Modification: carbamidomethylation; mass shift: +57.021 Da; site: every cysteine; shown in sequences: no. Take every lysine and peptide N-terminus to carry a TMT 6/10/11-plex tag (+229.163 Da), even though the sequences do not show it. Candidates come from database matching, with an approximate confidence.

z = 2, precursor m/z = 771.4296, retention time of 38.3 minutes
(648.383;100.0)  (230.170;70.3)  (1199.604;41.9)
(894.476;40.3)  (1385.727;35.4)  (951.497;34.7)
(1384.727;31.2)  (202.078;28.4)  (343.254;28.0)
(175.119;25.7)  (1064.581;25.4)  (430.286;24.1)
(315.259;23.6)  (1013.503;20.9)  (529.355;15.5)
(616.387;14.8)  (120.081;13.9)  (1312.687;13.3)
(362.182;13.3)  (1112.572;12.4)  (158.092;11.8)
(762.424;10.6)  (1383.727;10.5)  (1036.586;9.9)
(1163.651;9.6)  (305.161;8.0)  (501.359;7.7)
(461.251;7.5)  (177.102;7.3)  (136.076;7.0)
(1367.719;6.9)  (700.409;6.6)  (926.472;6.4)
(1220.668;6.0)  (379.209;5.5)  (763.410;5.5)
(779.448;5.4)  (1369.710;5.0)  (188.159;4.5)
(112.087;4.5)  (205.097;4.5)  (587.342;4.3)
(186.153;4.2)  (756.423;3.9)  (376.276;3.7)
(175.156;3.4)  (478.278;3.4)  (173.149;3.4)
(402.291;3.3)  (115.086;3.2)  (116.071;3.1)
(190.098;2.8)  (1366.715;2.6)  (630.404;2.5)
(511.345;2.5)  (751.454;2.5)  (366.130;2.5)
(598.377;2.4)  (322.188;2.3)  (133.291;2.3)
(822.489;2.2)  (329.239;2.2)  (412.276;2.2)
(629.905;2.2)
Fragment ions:
y1	175.119
y2	322.188
y3	379.209
y4	478.278
y6	648.383
y7	763.410
y8	926.472
y9	1013.503
y10	1112.572
y11	1199.604
b1	343.254
b2	430.286
b3	529.355
b4	616.387
b5	779.448
b6	894.476
b7	951.497
b8	1064.581
b9	1163.651
b10	1220.668
y1-NH3	158.092
y2-NH3	305.161
y3-NH3	362.182
y4-NH3	461.251
b2-H2O	412.276
b3-H2O	511.345
b4-H2O	598.377
a1	315.259
a2	402.291
a3	501.359
a5	751.454
a8	1036.586
prec-H2O++	762.424
internal GF-CO	177.102
internal GF	205.097
internal SYD	366.130
imm R-NH3	112.087
imm F	120.081
imm Y	136.076
tag ion	230.170
Rank 1: LSVSYDGLVGFR
Conf.: 0.99
Modifications: only the fixed ones
Chemical formula: C68[13C]4H113N16[15N]O20
Error: -0.4 ppm
Share of listed intensity explained: 77%
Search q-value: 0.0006
From protein: SusC/RagA family TonB-linked outer membrane protein (EU348_03050, A0A411DIJ2)
Residues: 165-176
Measured neutral mass: 1540.845 Da
Residues whose order the peaks leave open: none

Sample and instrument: The sample analysed here came from Chryseobacterium sp. P567. Experimental condition: strain: WX1; material: cells; time: 24 h; medium: doxycycline degradation medium. Enzymatic digestion was performed using trypsin. Note that the data were acquired on Orbitrap Exploris 480 with HCD fragmentation.